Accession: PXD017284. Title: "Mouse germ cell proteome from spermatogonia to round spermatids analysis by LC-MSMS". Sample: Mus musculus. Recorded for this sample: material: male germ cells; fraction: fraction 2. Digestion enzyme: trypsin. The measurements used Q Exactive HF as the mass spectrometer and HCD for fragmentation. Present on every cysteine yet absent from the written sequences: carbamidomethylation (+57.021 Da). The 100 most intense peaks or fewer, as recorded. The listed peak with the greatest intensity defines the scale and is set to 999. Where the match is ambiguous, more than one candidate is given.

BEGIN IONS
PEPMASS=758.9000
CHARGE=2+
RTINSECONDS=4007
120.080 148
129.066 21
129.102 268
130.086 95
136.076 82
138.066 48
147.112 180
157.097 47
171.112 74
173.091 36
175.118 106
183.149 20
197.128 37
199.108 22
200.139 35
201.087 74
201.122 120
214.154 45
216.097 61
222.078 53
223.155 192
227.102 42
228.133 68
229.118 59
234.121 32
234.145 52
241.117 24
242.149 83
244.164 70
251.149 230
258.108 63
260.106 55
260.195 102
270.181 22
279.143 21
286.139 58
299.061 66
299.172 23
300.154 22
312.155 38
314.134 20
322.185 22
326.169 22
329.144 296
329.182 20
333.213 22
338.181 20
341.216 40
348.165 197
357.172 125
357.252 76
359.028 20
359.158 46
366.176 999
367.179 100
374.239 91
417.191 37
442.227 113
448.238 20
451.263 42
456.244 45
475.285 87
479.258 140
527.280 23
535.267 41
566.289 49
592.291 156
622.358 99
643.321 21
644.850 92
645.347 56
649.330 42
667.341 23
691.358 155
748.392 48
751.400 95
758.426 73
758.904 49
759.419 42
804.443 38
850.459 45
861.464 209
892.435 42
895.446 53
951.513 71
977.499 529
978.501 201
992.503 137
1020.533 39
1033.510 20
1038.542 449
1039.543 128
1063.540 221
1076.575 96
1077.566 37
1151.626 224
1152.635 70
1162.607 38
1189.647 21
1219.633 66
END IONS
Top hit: DLHISTVEFTNLK (0.99)
Modified residues: none
Bonds covered: 11 of 12
From protein: Centromere/kinetochore protein zw10 homolog (Zw10, O54692)
Position in protein: 84-96
Observed mass: 1515.785 Da
Order not fixed by the main ion series: D1-L2
Peak annotations:
* 120.080 = immonium F
* 129.102 = y1-H2O
* 130.086 = y1-NH3
* 147.112 = y1
* 200.139 = internal NL-CO
* 201.122 = a2
* 216.097 = internal TN
* 223.155 = internal LH-CO
* 228.133 = internal NL
* 229.118 = b2
* 251.149 = internal LH
* 260.195 = y2
* 329.182 = internal TNL
* 338.181 = a3
* 348.165 = b3-H2O
* 366.176 = b3
* 367.179 = b3 M+1
* 374.239 = y3
* 448.238 = b8++
* 451.263 = a4
* 475.285 = y4
* 479.258 = b4
* 566.289 = b5
* 622.358 = y5
* 644.850 = y11++
* 645.347 = y11++ M+1
* 649.330 = b6-H2O
* 667.341 = b6
* 748.392 = b7-H2O
* 751.400 = y6
* 758.904 = p++
* 850.459 = y7
* 895.446 = b8
* 951.513 = y8
* 1020.533 = y9-H2O
* 1038.542 = y9
* 1039.543 = y9 M+1
* 1151.626 = y10
* 1152.635 = y10 M+1